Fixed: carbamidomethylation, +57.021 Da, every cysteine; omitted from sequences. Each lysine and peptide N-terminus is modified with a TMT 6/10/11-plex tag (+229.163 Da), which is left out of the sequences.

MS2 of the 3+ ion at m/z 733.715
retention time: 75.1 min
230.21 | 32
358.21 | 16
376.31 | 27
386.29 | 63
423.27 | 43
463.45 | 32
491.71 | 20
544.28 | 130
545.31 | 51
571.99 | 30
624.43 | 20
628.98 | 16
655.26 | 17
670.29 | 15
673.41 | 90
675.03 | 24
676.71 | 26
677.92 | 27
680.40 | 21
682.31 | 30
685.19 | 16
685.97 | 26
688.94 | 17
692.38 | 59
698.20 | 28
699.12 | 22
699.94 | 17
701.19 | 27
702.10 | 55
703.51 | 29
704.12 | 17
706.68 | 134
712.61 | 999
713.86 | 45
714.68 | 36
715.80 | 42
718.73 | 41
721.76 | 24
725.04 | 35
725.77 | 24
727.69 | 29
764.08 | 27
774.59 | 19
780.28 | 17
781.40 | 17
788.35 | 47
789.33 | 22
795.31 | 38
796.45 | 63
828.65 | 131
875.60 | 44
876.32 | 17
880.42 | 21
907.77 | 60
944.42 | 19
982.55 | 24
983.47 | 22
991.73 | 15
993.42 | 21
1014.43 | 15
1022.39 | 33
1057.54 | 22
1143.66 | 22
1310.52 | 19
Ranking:
1. GVPSAGM(ox)VLCGHDEPAK (prob. 0.99)
Molecular formula: C88[13C]8H157N23[15N]2O29S2 | Bonds covered: 9 of 16 | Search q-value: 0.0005
Ions assigned:
- y1, 376.31
- b2, 386.29
- y7(2+), 491.71
- y3, 544.28
- y3+i, 545.31
- y8(2+), 571.99
- y4, 673.41
- y10(2+), 677.92
- b6-H2O, 680.40
- b12(2+), 706.68
- b13(2+), 764.08
- y5, 788.35
- y5+i, 789.33
- b14(2+), 828.65
- b8, 944.42
- y7, 982.55
- b9, 1057.54

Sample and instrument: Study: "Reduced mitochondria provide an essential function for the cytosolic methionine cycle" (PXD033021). Source species: Paratrimastix pyriformis. The enzyme used for digestion was trypsin. The mass spectrometer used was Orbitrap Fusion, with CID as the fragmentation method. Fragments were measured at unit resolution, so match them within 0.5 m/z.